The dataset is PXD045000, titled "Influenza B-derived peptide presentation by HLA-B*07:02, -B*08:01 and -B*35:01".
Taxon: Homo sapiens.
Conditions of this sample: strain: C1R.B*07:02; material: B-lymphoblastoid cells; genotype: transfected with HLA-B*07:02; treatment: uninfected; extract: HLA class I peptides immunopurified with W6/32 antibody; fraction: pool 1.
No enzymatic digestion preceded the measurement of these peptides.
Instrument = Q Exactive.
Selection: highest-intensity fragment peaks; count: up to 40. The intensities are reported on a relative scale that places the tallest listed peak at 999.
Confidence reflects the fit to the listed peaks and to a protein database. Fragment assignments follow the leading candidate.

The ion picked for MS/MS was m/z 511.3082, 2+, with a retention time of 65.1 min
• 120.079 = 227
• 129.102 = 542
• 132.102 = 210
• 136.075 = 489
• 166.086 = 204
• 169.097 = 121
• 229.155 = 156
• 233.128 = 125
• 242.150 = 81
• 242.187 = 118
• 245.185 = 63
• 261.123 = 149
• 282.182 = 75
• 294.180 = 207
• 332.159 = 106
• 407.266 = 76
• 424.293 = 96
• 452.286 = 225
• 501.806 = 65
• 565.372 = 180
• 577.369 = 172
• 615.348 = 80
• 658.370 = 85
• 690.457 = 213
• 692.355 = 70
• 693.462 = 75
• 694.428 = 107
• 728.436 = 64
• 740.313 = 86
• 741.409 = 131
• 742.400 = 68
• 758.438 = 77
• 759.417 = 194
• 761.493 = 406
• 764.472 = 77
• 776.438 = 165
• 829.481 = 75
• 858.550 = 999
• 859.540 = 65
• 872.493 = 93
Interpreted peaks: 120.079: Imm-F; 136.075: Imm-Y; 166.086: y1; 169.097: internal PA; 233.128: a2; 242.150: internal ALG; 242.187: internal LK; 261.123: b2; 282.182: internal PAL; 294.180: y2; 332.159: b3; 407.266: y3; 452.286: internal PALGL; 565.372: internal PALGLL; 577.369: y5; 615.348: b6; 690.457: y6; 728.436: b7; 761.493: y7; 858.550: y8
Candidates, best first:
1. YPALGLLKF (very high)
Mods: none
Formula: C52H80N10O11
Calculated monoisotopic mass: 1020.6008 Da
Explained intensity: 63%
Species: Homo sapiens
Precursor neutral mass: 1020.602 Da